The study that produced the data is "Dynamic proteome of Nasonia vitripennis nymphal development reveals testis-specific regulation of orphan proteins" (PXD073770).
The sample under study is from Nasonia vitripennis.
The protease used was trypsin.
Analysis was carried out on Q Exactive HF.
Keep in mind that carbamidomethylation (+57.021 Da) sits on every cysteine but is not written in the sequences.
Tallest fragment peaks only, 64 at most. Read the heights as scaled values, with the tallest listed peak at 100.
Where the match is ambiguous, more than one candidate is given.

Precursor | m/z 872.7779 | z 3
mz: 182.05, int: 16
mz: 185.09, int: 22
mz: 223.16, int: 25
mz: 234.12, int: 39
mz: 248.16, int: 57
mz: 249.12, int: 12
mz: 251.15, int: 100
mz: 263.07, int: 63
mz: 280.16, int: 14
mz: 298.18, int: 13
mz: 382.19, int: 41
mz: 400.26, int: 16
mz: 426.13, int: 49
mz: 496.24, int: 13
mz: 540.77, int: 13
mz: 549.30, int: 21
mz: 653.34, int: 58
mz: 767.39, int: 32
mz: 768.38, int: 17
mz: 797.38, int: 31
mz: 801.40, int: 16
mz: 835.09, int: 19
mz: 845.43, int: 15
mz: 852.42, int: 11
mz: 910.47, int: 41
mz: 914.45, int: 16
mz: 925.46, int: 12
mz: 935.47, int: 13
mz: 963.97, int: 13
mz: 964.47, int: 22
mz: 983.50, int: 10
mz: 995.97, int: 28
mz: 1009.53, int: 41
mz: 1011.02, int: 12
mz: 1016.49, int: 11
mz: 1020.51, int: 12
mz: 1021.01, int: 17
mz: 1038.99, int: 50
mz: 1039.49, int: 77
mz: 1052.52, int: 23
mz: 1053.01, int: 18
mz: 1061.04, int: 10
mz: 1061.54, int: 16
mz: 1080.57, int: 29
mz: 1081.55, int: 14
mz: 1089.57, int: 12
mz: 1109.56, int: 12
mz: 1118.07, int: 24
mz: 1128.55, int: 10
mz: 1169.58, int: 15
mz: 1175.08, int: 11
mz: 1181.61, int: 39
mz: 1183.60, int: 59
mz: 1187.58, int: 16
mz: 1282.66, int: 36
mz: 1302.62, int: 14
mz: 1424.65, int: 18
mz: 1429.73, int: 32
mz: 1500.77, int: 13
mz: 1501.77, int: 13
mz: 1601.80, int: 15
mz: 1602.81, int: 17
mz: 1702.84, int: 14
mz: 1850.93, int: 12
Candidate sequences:
  IHMNTGLFTTAFTTAVLYRDDTK	0.99
Modified residues: none
Formula: C117H182N30O36S
Monoisotopic mass: 2615.3054 Da
Explained intensity: 54%
Bond coverage: 15 of 22
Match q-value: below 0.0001
Protein match: Uncharacterized protein (A0A7M7TCF4)
Protein positions: 141-163
Measured neutral mass: 2615.312 Da
Order not shown by the fragments: I1-H2, T5-L7, Y18-D21, T22-K23
Peak identities:
a2 223.16
y2 248.16
int. FT 249.12
b2 251.15
b3 382.19
b4 496.24
b7 767.39
y6 797.38
y14^2 801.40
b16-NH3^2 845.43
y7 910.47
b8 914.45
y16^2 925.46
b18-NH3^2 983.50
y8 1009.53
y19-NH3^2 1052.52
y19^2 1061.04
b19-NH3^2 1061.54
y9 1080.57
y20-NH3^2 1109.56
y20^2 1118.07
b11-H2O 1169.58
y21-NH3^2 1175.08
y10 1181.61
y21^2 1183.60
b11 1187.58
y11 1282.66
y12 1429.73
y13 1500.77
y13 isotope 1501.77
y14 1601.80
y14 isotope 1602.81
y15 1702.84